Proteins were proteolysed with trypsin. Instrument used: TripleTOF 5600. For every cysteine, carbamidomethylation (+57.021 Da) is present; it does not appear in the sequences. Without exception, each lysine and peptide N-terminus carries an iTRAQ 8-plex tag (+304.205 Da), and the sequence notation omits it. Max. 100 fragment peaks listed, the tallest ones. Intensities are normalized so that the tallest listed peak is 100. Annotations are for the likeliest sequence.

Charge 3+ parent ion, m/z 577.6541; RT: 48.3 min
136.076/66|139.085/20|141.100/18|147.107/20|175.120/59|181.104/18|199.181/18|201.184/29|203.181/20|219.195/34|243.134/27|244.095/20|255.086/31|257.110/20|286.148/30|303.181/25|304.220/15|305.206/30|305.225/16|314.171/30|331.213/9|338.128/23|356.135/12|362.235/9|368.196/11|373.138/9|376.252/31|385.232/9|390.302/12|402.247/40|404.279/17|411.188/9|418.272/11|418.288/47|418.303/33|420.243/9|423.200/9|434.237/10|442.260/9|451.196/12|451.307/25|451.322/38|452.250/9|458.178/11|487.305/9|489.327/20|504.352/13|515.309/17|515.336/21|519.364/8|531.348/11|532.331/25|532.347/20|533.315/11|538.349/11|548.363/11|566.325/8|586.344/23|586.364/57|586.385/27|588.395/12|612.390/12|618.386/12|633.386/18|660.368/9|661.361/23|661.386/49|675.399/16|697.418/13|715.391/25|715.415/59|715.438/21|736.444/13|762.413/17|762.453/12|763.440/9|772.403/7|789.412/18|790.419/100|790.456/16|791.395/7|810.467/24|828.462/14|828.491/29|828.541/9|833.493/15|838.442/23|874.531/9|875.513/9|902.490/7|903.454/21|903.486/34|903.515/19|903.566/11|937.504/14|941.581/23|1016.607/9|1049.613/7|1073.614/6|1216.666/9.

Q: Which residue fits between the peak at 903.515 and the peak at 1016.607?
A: That is a gap of 113.092, so it matches leucine or isoleucine (L/I) (residue mass 113.084).

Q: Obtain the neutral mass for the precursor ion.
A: First m/z − 1.00728, then × 3: 1729.940 Da.

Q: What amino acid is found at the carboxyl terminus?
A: R, arginine.

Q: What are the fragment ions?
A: 175.120 -> y1, 303.181 -> y2, 402.247 -> y3, 515.336 -> y4, 586.364 -> y5, 715.415 -> y6, 828.491 -> y7, 941.581 -> y8, 418.303 -> b1, 532.347 -> b2, 661.386 -> b3, 790.419 -> b4, 903.515 -> b5, 1016.607 -> b6, 1216.666 -> b8, 286.148 -> y2-NH3, 810.467 -> y7-H2O, 515.309 -> b2-NH3, 772.403 -> b4-H2O, 390.302 -> a1, 504.352 -> a2, 633.386 -> a3, 314.171 -> internal LEA, 373.138 -> internal NEE

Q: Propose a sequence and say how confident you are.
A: INEELLEALVQR
Posterior probability: 99%